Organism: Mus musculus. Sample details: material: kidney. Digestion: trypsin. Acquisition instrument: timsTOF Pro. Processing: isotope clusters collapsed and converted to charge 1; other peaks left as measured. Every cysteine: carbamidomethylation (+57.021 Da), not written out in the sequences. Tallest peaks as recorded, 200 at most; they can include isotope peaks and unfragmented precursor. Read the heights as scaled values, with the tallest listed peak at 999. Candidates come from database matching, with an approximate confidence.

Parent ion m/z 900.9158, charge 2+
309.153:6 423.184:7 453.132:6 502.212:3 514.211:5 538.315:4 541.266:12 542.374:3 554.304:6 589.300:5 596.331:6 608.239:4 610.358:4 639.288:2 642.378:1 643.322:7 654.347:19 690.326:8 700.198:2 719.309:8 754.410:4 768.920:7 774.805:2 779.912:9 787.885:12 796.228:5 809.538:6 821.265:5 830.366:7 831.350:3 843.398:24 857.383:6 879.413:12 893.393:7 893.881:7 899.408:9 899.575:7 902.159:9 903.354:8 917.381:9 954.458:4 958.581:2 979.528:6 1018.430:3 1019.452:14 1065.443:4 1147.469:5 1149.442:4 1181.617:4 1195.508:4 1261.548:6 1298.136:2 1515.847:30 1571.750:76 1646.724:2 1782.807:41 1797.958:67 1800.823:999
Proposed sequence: DNPK(hib)IETSHMDGTNR - 40%
Neutral mass: 1799.817 Da
Peak labels:
* 541.27 = b4
* 654.35 = b5
* 830.37 = y7
* 843.40 = y14++
* 917.38 = y8
* 954.46 = b8-NH3
* 1018.43 = y9
* 1147.47 = y10
* 1571.75 = y13
* 1800.82 = p